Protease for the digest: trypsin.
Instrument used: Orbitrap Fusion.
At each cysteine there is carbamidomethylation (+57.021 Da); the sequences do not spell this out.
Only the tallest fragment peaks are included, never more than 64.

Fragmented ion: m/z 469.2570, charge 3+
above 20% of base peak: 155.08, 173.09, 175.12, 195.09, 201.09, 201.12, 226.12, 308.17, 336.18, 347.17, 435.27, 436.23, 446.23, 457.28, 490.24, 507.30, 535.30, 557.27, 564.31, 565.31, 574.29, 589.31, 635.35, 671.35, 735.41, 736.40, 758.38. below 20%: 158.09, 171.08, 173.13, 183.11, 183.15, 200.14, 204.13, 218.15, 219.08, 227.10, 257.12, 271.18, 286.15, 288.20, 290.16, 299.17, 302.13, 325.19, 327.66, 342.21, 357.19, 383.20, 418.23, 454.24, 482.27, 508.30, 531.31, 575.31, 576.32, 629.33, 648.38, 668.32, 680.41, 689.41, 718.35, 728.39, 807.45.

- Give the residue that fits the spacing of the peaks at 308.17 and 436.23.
  Observed 128.06, residue mass 128.06, matched to glutamine (Q).

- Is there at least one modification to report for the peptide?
  No.

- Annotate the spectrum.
  175.12 is y_1 | 347.17 is y_3 | 446.23 is y_4 | 574.29 is y_5 | 671.35 is y_6 | 336.18 is y_6++ | 758.38 is y_7 | 195.09 is b_2 | 308.17 is b_3 | 436.23 is b_4 | 535.30 is b_5 | 648.38 is b_6 | 735.41 is b_7 | 158.09 is y_1-NH3 | 557.27 is y_5-NH3 | 327.66 is y_6-NH3++ | 290.16 is b_3-H2O | 507.30 is a_5 | 173.13 is int LS-CO | 183.11 is int LS-H2O | 201.12 is int LS | 226.12 is int PQ | 299.17 is int GIQ

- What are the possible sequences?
  HGIQVLSPQVGDR (near certain, 99%)

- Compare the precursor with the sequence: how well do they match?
  The computed m/z is 469.2564; the error is therefore +1.3 ppm.

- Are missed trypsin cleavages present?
  None present.